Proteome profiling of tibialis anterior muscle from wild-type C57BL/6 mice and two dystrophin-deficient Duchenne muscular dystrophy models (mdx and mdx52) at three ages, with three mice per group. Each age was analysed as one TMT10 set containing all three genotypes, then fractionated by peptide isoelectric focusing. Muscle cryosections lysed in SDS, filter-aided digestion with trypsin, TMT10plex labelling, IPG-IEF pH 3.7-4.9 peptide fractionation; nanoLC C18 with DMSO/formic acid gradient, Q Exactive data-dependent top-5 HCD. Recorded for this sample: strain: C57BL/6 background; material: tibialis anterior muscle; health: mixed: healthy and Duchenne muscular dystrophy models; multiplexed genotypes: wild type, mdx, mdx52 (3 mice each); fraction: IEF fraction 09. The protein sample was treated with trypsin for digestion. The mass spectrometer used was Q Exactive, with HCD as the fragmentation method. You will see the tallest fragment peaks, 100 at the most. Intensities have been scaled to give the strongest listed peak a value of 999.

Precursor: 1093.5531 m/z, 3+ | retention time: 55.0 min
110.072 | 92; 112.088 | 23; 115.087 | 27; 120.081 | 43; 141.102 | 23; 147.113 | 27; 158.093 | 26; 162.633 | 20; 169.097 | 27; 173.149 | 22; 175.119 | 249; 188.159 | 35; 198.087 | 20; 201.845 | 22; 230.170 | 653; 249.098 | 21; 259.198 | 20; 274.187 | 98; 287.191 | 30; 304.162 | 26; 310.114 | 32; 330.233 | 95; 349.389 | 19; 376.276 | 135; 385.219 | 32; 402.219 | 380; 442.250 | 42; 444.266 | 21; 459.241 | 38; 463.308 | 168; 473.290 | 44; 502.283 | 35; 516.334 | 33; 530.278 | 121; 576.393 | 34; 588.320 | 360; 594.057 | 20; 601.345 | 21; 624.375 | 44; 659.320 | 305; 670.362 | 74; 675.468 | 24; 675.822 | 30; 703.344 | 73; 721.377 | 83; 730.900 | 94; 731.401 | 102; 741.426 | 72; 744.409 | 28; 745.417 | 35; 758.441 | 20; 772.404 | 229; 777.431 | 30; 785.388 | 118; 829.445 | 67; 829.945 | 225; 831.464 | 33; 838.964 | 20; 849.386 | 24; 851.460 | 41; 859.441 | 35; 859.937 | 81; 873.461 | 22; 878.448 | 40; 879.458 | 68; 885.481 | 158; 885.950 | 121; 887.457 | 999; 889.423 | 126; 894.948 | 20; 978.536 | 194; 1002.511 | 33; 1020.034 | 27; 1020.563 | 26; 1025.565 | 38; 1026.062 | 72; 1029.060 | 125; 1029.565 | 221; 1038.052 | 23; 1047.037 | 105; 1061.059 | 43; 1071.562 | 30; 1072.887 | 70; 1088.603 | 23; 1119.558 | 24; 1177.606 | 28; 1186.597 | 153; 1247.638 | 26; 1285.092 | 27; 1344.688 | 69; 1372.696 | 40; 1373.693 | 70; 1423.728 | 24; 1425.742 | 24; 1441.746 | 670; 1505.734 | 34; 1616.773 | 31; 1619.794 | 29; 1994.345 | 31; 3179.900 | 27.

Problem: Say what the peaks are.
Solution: Imm-R-NH3 112.088, Imm-F 120.081, y1-NH3 158.093, y1 175.119, tag ion 230.170, a1 259.198, b1 287.191, y3-NH3 385.219, b2 402.219, b3 459.241, y4 473.290, a4 502.283, b4 530.278, internal-DK[TMT6plex]D 588.320, b5 659.320, internal-DK[TMT6plex]DD 703.344, a6 744.409, b6 772.404, b11++ 829.945, y8 831.464, b12-H2O++ 878.448, b7 885.481, b12++ 887.457, y9 978.536, b15++ 1020.034, y17++ 1047.037, b8 1071.562, b9 1186.597, y12-CH4SO 1247.638, y13-CH4SO 1344.688, y14-CH4SO 1441.746, y14 1505.734

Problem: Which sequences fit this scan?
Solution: [TMT6plex]-GDGAELIWDK[TMT6plex]DDPPAM[Oxidation]DFVTSAANLR
Confidence in the match: almost certain

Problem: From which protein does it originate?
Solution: SUMO-activating enzyme subunit 2 (Uba2, Q9Z1F9), residues 335 to 360.

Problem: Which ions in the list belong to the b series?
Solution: b1, b2, b3, b4, b5, b6, b7, b8, b9, b11, b12 and b15.

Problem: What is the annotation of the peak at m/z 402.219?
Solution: m/z 402.219 is labelled b2, which refers to the first 2 residues (GD), charge 1+.